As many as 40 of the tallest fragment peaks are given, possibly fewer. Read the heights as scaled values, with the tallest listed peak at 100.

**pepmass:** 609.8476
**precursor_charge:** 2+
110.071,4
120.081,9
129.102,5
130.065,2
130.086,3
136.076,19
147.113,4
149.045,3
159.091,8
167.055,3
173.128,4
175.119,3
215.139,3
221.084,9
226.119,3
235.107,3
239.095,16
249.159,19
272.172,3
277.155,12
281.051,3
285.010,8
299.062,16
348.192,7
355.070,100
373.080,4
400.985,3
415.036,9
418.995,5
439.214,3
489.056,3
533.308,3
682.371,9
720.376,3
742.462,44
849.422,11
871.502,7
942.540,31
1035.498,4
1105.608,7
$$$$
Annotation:
175.12  y1+
272.17  y2+
742.46  y6+
871.50  y7+
942.54  y8+
1105.61  y9+
277.16  b2+
348.19  b3+
249.16  a2+
120.08  F immonium
136.08  Y immonium
Possible identities:
1. IYAEPFLLPR	confident
Modified residues: none; Calculated mass: 1217.6808 Da; Share of listed intensity explained: 39%; Bonds covered: 6 of 9; Precursor neutral mass: 1217.681 Da

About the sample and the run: Proteolysis: trypsin. Fragment m/z values are singly charged equivalents where a charge could be assigned, and as recorded otherwise.